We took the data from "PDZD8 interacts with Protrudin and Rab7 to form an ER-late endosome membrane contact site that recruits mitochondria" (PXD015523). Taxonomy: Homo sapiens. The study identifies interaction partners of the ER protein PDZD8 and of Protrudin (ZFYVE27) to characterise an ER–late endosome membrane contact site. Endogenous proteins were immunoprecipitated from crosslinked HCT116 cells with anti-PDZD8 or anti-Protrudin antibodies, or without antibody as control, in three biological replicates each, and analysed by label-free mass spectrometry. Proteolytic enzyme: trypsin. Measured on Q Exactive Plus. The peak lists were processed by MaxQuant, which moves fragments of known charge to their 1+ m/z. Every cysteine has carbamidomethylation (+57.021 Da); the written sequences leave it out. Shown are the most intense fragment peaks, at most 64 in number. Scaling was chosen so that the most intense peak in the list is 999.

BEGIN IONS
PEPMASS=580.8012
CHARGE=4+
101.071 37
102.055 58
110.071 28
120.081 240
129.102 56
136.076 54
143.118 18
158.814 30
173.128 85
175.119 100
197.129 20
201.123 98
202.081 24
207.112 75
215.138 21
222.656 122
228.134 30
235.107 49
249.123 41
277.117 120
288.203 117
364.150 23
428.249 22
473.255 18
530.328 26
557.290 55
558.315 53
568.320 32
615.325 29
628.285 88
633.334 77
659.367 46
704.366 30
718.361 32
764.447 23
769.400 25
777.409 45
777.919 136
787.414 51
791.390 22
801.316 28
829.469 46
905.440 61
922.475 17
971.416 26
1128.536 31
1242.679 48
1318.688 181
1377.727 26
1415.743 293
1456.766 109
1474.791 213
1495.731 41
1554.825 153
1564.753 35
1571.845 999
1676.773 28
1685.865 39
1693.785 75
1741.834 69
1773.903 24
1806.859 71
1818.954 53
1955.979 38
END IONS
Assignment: LSFEASNPPFDVGRPFDLRR (0.60); alternatively RLSFEASNPPFDVGRPFDLR (0.25)
More than one sequence is compatible with the scan.
Measured neutral mass: 2319.176 Da
Interpreted peaks (top candidate): 102.055 (immonium E) | 120.081 (immonium F) | 173.128 (a2+) | 175.119 (y1+) | 201.123 (b2+) | 202.081 (SN internal) | 207.112 (SF-CO internal) | 222.656 (y3++) | 235.107 (SF internal) | 249.123 (FE-CO internal) | 277.117 (FE internal) | 364.150 (SFE internal) | 615.325 (y16+++) | 777.409 (y13-H2O++) | 777.919 (y13-NH3++) | 922.475 (y16++) | 1377.727 (y11+) | 1456.766 (y12-H2O+) | 1474.791 (y12+) | 1554.825 (y13-NH3+) | 1571.845 (y13+) | 1685.865 (y14+) | 1955.979 (y17-NH3+)